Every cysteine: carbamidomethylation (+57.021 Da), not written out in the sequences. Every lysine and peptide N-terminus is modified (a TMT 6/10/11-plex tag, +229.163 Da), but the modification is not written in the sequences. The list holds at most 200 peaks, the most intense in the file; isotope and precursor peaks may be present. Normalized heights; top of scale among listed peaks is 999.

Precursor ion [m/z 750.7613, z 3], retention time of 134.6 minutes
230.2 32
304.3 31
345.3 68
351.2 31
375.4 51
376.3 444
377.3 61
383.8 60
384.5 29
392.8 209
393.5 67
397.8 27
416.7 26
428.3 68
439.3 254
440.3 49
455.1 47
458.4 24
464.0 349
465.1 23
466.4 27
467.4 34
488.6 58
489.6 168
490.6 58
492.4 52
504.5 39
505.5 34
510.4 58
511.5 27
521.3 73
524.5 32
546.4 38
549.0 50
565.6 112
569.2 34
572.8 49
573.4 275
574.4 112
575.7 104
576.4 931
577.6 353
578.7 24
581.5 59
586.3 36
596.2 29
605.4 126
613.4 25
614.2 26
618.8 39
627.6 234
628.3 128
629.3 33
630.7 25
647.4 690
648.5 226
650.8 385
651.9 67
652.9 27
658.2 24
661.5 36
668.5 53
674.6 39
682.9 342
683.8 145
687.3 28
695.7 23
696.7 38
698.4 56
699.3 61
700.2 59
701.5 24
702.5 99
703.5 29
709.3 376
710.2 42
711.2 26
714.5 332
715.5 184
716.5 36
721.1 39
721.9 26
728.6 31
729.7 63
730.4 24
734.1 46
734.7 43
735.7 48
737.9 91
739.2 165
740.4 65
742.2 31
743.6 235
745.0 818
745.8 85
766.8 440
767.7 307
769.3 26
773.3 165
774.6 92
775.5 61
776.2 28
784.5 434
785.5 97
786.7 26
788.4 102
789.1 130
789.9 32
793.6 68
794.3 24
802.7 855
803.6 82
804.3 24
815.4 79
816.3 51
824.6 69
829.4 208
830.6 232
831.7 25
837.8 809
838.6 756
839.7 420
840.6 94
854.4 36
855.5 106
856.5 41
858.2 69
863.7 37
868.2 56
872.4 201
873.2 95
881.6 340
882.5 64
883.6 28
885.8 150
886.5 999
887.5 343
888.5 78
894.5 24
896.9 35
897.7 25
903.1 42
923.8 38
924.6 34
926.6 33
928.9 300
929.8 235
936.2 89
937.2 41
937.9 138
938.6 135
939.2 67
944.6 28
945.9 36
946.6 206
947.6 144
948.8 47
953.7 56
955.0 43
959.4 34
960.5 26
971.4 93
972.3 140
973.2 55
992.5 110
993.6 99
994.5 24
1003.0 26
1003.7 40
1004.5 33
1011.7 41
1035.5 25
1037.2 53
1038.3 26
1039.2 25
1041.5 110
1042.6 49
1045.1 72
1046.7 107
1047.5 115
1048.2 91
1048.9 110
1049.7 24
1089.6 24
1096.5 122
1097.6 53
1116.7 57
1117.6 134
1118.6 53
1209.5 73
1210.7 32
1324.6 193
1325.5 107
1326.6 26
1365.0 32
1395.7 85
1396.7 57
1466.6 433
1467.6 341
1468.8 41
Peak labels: y1 +K at 376.3, y3 +SL at 576.4, y4 +A at 647.4, y5 +H at 784.5, y5++ at 392.8, y6 +A at 855.5, y7 +A at 926.6, y7++ at 464.0, y8 +D at 1041.5, y11++ +PLL at 682.9, b1 +D at 345.3, b2 +L at 458.4, b3 +D at 573.4, b5 +EA at 773.3, b6 +L at 886.5, b8 +PL at 1096.5, b9++ +L at 605.4, b11 +DA at 1395.7, b13++ +AH at 802.7, b14++ +A at 837.8, b15++ +S at 881.6, b16++ +L at 937.9, y14-H2O++ at 830.6, b15-H2O++ at 872.4, precursor-H2O+++ at 745.0, y1 isotope at 377.3, b3 isotope at 574.4, y3 isotope at 577.6, y4 isotope at 648.5, y5 isotope at 785.5, y6 isotope at 856.5, b6 isotope at 887.5, y8 isotope at 1042.6, b8 isotope at 1097.6, b11 isotope at 1396.7
Proposed sequence: DLDEALPLLDAAHASLK - 99%
Mods: only the fixed ones | Theoretical neutral mass: 2249.2673 Da | Explained intensity: 42% | Protein: Dynein axonemal heavy chain 1 (DNAH1, A0A671TK84) | Taxon: Sparus aurata | Order not fixed by the main ion series: E4-A5, P7-L8

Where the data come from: The sample originates from Sparus aurata. Proteins were proteolysed with trypsin. Dissociation method: CID. Fragment masses are of low resolution, good to about 0.5 m/z.